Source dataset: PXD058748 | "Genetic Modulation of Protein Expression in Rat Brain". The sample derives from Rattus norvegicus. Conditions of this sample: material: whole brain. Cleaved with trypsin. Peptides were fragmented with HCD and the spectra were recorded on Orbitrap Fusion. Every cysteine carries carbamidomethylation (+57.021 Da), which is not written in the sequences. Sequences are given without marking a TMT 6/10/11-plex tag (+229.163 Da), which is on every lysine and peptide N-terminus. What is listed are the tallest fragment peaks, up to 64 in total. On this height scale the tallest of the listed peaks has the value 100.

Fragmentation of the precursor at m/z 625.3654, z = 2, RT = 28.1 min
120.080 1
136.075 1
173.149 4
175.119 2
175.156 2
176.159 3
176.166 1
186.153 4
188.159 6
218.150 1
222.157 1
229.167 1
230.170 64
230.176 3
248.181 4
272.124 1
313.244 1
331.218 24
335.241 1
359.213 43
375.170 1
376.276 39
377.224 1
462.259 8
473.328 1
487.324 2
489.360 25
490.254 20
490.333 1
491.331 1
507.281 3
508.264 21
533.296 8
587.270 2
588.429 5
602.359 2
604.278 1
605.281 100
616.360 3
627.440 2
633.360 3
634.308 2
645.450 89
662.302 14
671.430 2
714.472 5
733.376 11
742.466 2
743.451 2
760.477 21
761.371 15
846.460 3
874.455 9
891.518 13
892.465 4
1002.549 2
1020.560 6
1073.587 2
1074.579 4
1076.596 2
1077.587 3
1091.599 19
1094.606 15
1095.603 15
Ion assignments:
  605.281 b3
  645.450 y4
  230.170 whole tag
  359.213 b1
  376.276 y1
  489.360 y2
  331.218 a1
  760.477 y5
  490.254 b2
  761.371 b5
  662.302 b4
  891.518 y6
  733.376 a5
  874.455 b6
  462.259 a2
  588.429 y3
  846.460 a6
  616.360 prec-H2O 2+
  743.451 y5-NH3
  634.308 a4
  587.270 b3-H2O
  742.466 y5-H2O
  627.440 y4-H2O
  272.124 int DGV
Sequence: EMDGVLK (confidence 0.65) / MEDGVLK (confidence 0.10) / anything else (confidence 0.25)
These differ by one swap of neighbours.
Observed mass: 1248.716 Da